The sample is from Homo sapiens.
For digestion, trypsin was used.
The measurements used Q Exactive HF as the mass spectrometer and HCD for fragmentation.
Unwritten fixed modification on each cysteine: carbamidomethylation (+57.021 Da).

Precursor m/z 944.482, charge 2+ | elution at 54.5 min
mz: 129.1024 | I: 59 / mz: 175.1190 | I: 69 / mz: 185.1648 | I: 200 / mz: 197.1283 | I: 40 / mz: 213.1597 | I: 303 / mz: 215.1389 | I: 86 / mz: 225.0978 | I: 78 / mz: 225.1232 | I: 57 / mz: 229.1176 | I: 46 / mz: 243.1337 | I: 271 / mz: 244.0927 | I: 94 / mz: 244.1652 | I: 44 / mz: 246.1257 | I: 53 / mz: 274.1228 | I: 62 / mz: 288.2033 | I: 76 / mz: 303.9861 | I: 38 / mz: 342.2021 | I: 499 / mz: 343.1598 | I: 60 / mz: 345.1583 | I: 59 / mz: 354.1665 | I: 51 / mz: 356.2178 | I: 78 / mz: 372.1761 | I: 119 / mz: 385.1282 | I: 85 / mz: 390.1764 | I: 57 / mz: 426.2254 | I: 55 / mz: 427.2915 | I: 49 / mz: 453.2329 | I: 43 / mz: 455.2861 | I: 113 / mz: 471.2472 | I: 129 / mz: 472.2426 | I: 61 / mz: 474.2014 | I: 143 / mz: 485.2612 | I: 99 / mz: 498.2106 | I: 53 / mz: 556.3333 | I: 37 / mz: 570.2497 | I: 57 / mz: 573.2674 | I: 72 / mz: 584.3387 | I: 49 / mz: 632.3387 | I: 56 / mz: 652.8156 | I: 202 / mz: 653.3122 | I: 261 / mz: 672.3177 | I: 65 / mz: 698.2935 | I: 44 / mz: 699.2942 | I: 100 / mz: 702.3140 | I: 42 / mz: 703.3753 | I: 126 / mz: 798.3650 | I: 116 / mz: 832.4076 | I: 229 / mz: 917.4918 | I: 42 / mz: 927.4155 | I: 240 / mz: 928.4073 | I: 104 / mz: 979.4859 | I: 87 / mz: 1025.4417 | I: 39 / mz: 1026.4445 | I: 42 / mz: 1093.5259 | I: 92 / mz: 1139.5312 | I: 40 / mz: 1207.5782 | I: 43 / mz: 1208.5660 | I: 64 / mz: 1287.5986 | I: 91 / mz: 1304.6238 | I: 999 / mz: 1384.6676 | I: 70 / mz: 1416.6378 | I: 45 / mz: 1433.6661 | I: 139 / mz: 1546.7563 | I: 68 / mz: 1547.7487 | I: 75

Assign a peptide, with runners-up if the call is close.
- VLELEPNNFEATNELR 99%

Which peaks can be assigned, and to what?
{"y1": 175.1190, "a2": 185.1648, "b2": 213.1597, "int(LE-CO)": 215.1389, "int(LE-H2O)": 225.1232, "int(LE)": 243.1337, "int(NE)": 244.0927, "y2": 288.2033, "b3": 342.2021, "int(ELE-H2O)": 354.1665, "int(LEL)": 356.2178, "int(ELE)": 372.1761, "a4": 427.2915, "b4": 455.2861, "int(LELE)": 485.2612, "y5": 632.3387, "y11++": 652.8156, "y11++ 13C": 653.3122, "y6": 703.3753, "y8": 979.4859, "y9": 1093.5259, "y10": 1207.5782, "y11-NH3": 1287.5986, "y11": 1304.6238, "y12-NH3": 1416.6378, "y12": 1433.6661, "y13": 1546.7563, "y13 13C": 1547.7487}

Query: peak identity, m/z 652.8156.
Ion: y11++. m/z: 652.8156. Corresponds to the last 11 residues (PNNFEATNELR), charge 2+.

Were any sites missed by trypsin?
No missed cleavages.

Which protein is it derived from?
RNA polymerase II-associated protein 3 (RPAP3, Q9H6T3), residues 227 to 242.